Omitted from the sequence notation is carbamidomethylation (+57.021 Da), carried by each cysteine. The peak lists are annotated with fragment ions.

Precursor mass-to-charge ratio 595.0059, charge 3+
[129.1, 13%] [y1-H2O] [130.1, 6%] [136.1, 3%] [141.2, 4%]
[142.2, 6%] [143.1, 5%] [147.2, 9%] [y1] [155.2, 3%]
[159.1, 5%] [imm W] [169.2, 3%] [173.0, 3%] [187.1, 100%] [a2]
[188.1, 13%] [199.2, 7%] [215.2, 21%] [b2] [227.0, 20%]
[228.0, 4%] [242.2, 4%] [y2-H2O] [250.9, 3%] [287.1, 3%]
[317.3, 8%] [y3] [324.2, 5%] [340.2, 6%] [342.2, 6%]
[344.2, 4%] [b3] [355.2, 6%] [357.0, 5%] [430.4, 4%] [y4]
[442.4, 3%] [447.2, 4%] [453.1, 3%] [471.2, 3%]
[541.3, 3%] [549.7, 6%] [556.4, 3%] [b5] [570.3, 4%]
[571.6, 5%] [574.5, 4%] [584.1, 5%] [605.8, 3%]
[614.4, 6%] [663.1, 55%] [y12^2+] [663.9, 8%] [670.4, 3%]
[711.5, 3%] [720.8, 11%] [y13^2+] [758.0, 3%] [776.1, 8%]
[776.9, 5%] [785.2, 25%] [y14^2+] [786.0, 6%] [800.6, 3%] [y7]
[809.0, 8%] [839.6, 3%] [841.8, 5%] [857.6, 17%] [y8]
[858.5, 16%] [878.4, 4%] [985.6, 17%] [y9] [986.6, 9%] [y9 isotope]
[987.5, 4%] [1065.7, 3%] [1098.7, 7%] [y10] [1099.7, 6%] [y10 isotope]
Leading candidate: TIEDPEIKGWLALGIK, probability 99%
Modifications: none | Intensity explained: 57% | Protein: ERBB-3 BINDING PROTEIN 1 (EBP1, Q96327) | Residues: 342-357 | Observed mass: 1781.996 Da | Stretches of unproven order: T1-I2, W10-A12, G14-I15

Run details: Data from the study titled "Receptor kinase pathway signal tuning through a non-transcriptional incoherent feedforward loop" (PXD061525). Source organism: Arabidopsis thaliana. The study asks how CLE45 peptide signalling through the receptor kinase BAM3 regulates its downstream effector MAKR5 in Arabidopsis vascular development. MAKR5-GFP was immunoprecipitated from wild-type or bam3-2 backgrounds after mock or CLE45 treatment in three experiments (roots, seedlings, VISUAL-assay cotyledons). Interactors and MAKR5 phosphorylation were analysed by LC-MS/MS. Sample details: treatment: mock; material: seedlings; time: 2 h treatment; extract: anti-GFP immunoprecipitate, MAKR5 gel band 60-100 kDa. Digestion protease: trypsin. Acquired on Orbitrap Fusion. Fragment masses are of low resolution, good to about 0.5 m/z.